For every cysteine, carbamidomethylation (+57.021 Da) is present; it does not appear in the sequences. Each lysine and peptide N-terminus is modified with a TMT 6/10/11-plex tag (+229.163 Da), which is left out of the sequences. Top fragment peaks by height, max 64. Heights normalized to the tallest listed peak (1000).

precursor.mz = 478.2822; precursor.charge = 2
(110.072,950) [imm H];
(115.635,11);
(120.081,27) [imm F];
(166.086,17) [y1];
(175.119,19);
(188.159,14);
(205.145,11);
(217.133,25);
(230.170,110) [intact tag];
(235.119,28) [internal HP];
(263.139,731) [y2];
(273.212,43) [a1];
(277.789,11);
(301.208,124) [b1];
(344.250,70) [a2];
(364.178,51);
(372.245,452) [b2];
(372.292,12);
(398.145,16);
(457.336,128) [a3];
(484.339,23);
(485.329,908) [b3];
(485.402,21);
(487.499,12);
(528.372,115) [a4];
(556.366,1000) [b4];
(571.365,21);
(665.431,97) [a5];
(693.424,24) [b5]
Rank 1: AALAHPF
P(correct): 98%
Not ruled out: none close
Mods: only the fixed ones
Error: +0.9 ppm
Explained intensity: 95%
Organism: Homo sapiens
Specificity: one end was not made by the enzyme
Order not shown by the fragments: none

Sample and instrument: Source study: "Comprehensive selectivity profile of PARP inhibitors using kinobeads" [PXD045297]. The material is from Homo sapiens. Lysate mix (HEK293, K-562, placenta, HepG2) incubated with kinobeads and inhibitor dose series (30 uM start, 5-fold dilution); TMT labelled, no offline fractionation, Orbitrap LC-MS/MS. The sample: material: lysate mix of HEK293, K-562, HepG2 cells and placenta; method: kinobeads pull-down, TMT labelled. Proteolysis: trypsin.